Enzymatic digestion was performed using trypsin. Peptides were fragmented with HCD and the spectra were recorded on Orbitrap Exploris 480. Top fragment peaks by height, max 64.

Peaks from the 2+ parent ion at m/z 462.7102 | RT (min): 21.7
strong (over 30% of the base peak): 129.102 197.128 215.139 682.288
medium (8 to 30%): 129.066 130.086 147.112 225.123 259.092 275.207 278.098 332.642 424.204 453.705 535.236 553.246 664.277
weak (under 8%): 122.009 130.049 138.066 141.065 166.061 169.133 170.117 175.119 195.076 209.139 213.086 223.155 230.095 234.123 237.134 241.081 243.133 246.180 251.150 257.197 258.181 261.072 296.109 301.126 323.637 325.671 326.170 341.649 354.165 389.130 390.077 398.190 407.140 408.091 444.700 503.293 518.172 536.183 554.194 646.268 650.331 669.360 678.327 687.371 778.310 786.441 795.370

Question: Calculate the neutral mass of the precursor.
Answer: In daltons, 923.406, from (m/z − 1.00728) × 2.

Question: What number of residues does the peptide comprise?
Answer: A total of 7 residues.

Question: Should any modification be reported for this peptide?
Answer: Yes. Modification list: methylthio (MMTS) blocking on C5.

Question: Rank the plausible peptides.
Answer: EIEEC[Methylthio]KK
Estimated probability: 99%

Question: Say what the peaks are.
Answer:
y1-18: 129.10
a2: 215.14
y5: 682.29
y5-18: 664.28
internal C[Methylthio]K: 278.10
y1: 147.11
y3: 424.20
y4: 553.25
y1-17: 130.09
y5-18^2+: 332.64
precursor-18^2+: 453.71
b2-18: 225.12
internal EE: 259.09
y2: 275.21
y4-18: 535.24
b2: 243.13
internal EE-18: 241.08
internal EEC[Methylthio]K: 536.18
b3-18: 354.17
b6: 778.31
y6: 795.37
y6^2+: 398.19
internal EC[Methylthio]K: 407.14
y2-18: 257.20
internal EEC[Methylthio]: 408.09
y2-17: 258.18
y5^2+: 341.65
internal EEC[Methylthio]-18: 390.08
internal EC[Methylthio]K-18: 389.13

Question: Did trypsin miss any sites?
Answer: 1 left uncut: after K6.

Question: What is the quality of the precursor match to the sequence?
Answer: Theoretical m/z = 462.7119, thus error = -3.7 ppm.

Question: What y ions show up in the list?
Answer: y1, y2, y3, y4, y5 and y6.

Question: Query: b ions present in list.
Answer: b2 and b6.